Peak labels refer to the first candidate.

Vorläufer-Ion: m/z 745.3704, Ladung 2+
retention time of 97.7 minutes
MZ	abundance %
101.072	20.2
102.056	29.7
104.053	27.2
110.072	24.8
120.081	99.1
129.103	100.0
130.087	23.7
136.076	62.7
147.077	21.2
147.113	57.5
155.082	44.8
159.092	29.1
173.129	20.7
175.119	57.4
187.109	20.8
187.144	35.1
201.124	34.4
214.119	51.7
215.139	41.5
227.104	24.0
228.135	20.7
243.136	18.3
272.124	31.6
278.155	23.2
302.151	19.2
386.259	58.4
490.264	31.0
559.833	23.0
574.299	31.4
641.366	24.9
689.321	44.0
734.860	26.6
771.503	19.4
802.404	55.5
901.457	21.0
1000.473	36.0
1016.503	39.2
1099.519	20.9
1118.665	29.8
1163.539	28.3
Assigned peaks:
y1 +R: 175.119
y5: 574.299
y6 +D: 689.321
y7 +I: 802.404
y9 +DV: 1016.503
y10 +M[Oxidation]: 1163.539
b3 +GGV: 214.119
imm. Q: 101.072
imm. E: 102.056
imm. M: 104.053
Plausible peptides:
* GGVIM[Oxidation]DVIDAEQAR | near certain, 99%
Formula: C61H104N18O23S
Precursor mass error: +1.3 ppm
Matched intensity: 27%
Bonds covered: 7 of 13
Protein: pyridoxal 5'-phosphate synthase (glutamine hydrolyzing) (AXG93_2590s1040, A0A176VQC0)
Species: Marchantia polymorpha
Measured neutral mass: 1488.726 Da

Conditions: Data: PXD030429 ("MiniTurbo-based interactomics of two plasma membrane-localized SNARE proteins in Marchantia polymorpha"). Sample species: Marchantia polymorpha. The protease used was trypsin. The fragmentation method was HCD, and the measurements were made on Q Exactive.